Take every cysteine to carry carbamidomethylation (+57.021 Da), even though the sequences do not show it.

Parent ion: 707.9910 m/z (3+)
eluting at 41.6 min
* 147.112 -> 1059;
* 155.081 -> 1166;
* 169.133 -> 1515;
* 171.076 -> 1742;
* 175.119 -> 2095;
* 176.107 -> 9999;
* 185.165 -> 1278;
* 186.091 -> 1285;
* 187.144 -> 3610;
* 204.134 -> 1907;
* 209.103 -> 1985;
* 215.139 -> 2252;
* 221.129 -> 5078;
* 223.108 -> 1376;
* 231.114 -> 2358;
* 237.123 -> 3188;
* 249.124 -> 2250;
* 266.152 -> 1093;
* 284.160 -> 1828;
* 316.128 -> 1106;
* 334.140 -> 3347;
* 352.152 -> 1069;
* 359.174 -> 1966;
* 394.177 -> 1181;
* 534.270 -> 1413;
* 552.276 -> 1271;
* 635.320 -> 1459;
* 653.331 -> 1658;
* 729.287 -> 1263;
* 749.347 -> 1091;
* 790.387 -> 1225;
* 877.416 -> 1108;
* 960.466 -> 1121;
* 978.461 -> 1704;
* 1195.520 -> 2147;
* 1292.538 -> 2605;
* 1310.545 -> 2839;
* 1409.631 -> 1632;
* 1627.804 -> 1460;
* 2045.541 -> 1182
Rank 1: FTYSTLVDGCTSHTGTW[Trp->Kynurenin]GK
Confidence: highly likely, 85%
Modifications: oxidation to kynurenine on W17
Calculated mass: 2120.9473 Da
Bond coverage: 11 of 18
Protein: Collagen alpha-1(I) chain (Col1a1, P02454)
Neutral mass: 2120.951 Da
Fragment annotation:
147.11  y1
187.14  int(TL-CO)
204.13  y2
215.14  int(TL)
221.13  a2
231.11  b2-H2O
249.12  b2
334.14  int(TYS-H2O)
352.15  int(TYS)
394.18  b3-H2O
534.27  y5-H2O
552.28  y5
635.32  y6-H2O
653.33  y6
790.39  y7
877.42  y8
960.47  y9-H2O
978.46  y9
1195.52  y11
1292.54  y12-H2O
1310.55  y12
1409.63  y13

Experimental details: The biological material was derived from Rattus rattus. Exploratory bottom-up proteomics of rat limb bones to see how post-mortem conditions affect bone protein decay over short forensic timescales. Whole carcasses and excised fleshed limbs were exposed on a plastic surface, and defleshed bones were buried in soil. Samples were retrieved at intervals over 28 weeks, with 0-week controls. The sample: material: limb bone; extract: acid-insoluble guanidine hydrochloride extract. Digestion enzyme: trypsin. What were the spectra measured on? Q Exactive HF.